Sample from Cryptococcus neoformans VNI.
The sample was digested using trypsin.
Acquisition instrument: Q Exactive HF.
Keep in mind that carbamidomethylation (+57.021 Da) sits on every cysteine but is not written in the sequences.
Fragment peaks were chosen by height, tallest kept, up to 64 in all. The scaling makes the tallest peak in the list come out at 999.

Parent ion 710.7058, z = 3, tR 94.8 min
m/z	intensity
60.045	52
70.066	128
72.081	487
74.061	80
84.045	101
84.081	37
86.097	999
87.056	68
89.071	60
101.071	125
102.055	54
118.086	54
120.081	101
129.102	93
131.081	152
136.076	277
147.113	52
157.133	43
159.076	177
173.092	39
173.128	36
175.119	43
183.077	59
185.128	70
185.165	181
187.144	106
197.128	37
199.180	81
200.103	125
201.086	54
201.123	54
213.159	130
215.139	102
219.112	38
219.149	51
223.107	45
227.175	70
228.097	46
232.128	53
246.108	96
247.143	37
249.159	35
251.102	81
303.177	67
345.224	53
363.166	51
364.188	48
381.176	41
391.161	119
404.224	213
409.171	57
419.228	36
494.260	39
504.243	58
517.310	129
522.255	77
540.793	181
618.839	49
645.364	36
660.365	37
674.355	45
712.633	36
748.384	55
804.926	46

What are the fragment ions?
86.10 = Imm-L/I, 72.08 = Imm-V, 136.08 = Imm-Y, 540.79 = y10^2, 159.08 = b2, 131.08 = a2, 70.07 = Imm-P, 101.07 = Imm-Q, 391.16 = b4-H2O, 84.05 = Imm-Q-NH3, 246.11 = b3, 251.10 = int SY, 199.18 = int IL-CO, 522.26 = b5, 227.18 = int IL, 504.24 = b5-H2O, 409.17 = b4, 748.38 = y14^2, 201.12 = int SL, 345.22 = y3, 60.05 = a1, 618.84 = y12^2, 364.19 = int SYI, 804.93 = y15^2, 228.10 = b3-H2O, 223.11 = int SY-CO, 674.36 = y13-NH3^2, 175.12 = y1, 381.18 = a4, 494.26 = a5, 197.13 = int VP, 660.37 = y6, 173.13 = int SL-CO

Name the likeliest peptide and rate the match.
{"SASYILMQGVPSHVSLDAVR": "confident"}

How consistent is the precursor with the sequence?
The theoretical value, m/z 710.7053, yields a relative error of +0.8 ppm.